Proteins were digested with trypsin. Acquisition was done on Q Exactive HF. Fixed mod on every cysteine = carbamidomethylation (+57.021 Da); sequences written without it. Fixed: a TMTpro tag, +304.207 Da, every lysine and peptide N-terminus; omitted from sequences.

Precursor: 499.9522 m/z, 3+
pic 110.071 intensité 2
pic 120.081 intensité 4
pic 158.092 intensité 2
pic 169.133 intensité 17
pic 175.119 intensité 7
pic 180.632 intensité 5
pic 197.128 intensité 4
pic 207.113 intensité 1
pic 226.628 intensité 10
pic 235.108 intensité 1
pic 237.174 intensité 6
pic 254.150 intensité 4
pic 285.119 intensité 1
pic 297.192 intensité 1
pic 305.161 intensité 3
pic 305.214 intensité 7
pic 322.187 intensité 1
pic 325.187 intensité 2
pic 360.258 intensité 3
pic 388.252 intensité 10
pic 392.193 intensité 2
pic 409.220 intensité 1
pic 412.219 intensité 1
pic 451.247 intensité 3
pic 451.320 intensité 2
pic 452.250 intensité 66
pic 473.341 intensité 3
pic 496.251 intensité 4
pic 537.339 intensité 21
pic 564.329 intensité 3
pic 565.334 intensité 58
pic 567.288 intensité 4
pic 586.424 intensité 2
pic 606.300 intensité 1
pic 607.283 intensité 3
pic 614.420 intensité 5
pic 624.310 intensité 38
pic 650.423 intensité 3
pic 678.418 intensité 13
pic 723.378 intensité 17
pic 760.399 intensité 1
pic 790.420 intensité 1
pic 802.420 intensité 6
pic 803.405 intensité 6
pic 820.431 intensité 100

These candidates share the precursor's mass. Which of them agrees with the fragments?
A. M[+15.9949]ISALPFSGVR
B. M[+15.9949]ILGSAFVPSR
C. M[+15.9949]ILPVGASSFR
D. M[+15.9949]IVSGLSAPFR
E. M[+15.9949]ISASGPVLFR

C, i.e. M[+15.9949]ILPVGASSFR. The b and y ion matches total 3 for A, 5 for B, 11 for C, 4 for D and 4 for E.

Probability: 0.99
Ions assigned:
* 175.119 = y1
* 322.187 = y2
* 409.220 = y3
* 496.251 = y4
* 567.288 = y5
* 624.310 = y6
* 723.378 = y7
* 820.431 = y8
* 452.250 = b1
* 565.334 = b2
* 678.418 = b3
* 158.092 = y1-NH3
* 305.161 = y2-NH3
* 392.193 = y3-NH3
* 606.300 = y6-H2O
* 607.283 = y6-NH3
* 802.420 = y8-H2O
* 803.405 = y8-NH3
* 614.420 = b3-CH4SO
* 537.339 = a2
* 650.423 = a3
* 169.133 = int PV-CO
* 197.128 = int PV
* 207.113 = int SF-CO
* 235.108 = int SF
* 254.150 = int PVG
* 325.187 = int PVGA
* 412.219 = int PVGAS
* 120.081 = immonium F
* 305.214 = intact tag